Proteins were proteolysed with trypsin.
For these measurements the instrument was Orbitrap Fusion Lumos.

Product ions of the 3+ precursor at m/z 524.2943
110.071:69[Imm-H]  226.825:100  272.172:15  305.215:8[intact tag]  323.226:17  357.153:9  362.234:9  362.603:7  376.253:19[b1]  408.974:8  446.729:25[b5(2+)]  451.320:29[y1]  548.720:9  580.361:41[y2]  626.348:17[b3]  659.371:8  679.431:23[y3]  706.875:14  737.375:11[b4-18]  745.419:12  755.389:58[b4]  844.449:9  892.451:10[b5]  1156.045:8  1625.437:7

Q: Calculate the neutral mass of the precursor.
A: The expression (m/z − 1.00728) × 3 evaluates to 1569.861 Da.

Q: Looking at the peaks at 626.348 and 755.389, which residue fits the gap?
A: With a residue mass of 129.043, glutamate (E) matches the gap of 129.041.

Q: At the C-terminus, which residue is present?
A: The residue is lysine (K).

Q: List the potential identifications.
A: (+304.21)-AYSEHVEK(+304.21)
Confidence in the match: confident, 99%

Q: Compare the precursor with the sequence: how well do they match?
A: Against the calculated m/z of 524.2955, the error is -2.4 ppm.

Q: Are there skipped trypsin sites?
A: Missed cleavages: none.

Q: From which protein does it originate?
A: Soluble lytic murein transglycosylase (Bd2711, Q6MJQ8), residues 611 to 618.